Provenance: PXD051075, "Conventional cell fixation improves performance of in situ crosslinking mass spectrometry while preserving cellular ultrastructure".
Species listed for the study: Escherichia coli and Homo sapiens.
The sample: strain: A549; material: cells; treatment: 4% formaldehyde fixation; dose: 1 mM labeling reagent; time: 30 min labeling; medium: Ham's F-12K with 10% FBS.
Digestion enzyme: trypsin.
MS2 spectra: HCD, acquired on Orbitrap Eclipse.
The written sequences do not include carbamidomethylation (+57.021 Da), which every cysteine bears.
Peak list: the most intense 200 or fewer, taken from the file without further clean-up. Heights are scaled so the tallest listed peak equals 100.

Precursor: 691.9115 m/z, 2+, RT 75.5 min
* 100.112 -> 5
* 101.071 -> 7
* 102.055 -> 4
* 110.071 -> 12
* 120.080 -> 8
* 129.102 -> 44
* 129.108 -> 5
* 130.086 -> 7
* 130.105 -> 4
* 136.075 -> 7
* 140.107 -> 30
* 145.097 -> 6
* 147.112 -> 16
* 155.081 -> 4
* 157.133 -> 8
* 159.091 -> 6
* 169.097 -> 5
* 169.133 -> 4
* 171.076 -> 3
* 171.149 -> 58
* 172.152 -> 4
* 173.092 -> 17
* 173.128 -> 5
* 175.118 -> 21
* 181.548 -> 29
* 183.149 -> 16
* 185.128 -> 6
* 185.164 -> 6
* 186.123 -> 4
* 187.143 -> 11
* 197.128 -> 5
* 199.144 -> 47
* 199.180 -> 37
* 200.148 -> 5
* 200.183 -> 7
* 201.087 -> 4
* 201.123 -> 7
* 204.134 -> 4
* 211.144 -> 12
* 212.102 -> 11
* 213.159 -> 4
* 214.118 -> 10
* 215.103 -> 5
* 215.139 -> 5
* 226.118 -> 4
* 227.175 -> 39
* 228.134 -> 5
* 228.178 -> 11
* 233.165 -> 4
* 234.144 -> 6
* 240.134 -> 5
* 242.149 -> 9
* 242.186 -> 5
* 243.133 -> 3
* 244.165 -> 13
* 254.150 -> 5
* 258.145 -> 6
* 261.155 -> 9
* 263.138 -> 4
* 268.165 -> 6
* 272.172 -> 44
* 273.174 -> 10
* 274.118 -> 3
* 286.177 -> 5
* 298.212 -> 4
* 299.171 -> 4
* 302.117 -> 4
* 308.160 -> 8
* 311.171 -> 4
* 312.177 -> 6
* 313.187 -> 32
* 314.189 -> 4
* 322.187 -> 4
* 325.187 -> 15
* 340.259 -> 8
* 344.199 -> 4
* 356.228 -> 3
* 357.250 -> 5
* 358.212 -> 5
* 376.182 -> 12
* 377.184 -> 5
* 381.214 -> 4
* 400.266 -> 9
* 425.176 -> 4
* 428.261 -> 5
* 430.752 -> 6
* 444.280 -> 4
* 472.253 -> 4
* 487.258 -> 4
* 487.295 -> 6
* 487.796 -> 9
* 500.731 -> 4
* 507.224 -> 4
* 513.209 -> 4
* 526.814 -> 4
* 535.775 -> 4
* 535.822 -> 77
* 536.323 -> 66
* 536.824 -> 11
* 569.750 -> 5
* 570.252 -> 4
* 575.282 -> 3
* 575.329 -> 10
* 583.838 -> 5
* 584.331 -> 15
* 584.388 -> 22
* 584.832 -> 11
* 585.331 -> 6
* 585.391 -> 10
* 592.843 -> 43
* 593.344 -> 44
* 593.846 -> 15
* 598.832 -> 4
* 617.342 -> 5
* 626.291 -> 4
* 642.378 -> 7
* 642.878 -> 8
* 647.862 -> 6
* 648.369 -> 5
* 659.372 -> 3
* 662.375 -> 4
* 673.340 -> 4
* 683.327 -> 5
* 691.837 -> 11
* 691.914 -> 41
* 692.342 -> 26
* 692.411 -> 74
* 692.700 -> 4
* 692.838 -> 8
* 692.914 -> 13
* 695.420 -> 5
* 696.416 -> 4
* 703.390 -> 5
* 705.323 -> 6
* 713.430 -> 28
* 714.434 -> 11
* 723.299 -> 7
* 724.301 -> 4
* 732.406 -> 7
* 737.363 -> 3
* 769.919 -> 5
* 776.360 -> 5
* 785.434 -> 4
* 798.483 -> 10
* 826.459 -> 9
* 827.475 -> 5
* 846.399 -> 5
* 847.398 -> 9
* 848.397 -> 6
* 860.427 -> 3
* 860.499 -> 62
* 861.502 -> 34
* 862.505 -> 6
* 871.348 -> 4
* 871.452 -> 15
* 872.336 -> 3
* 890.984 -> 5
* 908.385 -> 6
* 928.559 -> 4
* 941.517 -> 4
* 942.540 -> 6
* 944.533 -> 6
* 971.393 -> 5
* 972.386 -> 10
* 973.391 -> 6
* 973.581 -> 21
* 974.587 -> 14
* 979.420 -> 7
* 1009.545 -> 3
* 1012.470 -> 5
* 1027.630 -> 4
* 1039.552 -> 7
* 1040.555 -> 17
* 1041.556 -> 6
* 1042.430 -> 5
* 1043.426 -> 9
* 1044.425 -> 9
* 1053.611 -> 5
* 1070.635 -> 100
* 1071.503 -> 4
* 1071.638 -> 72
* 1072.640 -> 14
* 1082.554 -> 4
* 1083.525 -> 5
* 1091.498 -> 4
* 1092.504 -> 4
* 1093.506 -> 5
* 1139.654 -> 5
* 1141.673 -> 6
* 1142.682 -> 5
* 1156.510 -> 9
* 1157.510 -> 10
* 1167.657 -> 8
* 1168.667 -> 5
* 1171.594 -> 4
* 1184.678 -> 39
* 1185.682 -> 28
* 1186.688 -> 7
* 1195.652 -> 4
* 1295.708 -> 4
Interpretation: VVNPLFEK(prop)RPK
Conf.: strong
Also possible: none
Elemental formula: C65H107N17O16; Calculated mass: 1381.8082 Da; Precursor mass error: +0.2 ppm; Share of listed intensity explained: 53%; Protein's organism: Homo sapiens; Measured neutral mass: 1381.808 Da; Order taken from the database: none
Fragment annotation: 102.055 E immonium, 120.080 F immonium, 129.102 y1-H2O, 130.086 y1-NH3, 130.105 y1-H2O M+1, 147.112 y1, 171.149 a2, 172.152 a2 M+1, 183.149 int(PL-CO), 186.123 int(VN-CO), 199.144 b2, 200.148 b2 M+1, 211.144 int(PL), 212.102 int(NP), 214.118 int(VN), 244.165 y2, 311.171 int(VNP), 313.187 b3, 314.189 b3 M+1, 325.187 int(NPL), 358.212 int(PLF), 400.266 y3, 430.752 y6++, 472.253 int(NPLF), 487.258 int(PLFE), 487.295 y7++, 526.814 y8-H2O++, 535.822 y8++, 536.323 y8++ M+1, 536.824 y8++ M+2, 583.838 y9-H2O++, 584.331 y9-NH3++, 584.388 y4, 584.832 y9-NH3++ M+1, 585.331 y9-NH3++ M+2, 585.391 y4 M+1, 592.843 y9++, 593.344 y9++ M+1, 593.846 y9++ M+2, 617.342 int(FEK(prop)R), 642.378 y10++, 642.878 y10++ M+1, 691.914 prec++, 695.420 y5-H2O, 713.430 y5, 714.434 y5 M+1, 827.475 int(PLFEK(prop)R), 860.499 y6, 861.502 y6 M+1, 862.505 y6 M+2, 973.581 y7, 974.587 y7 M+1, 1053.611 y8-NH3, 1070.635 y8, 1071.638 y8 M+1, 1072.640 y8 M+2, 1139.654 b9, 1167.657 y9-NH3, 1168.667 y9-NH3 M+1, 1184.678 y9, 1185.682 y9 M+1, 1186.688 y9 M+2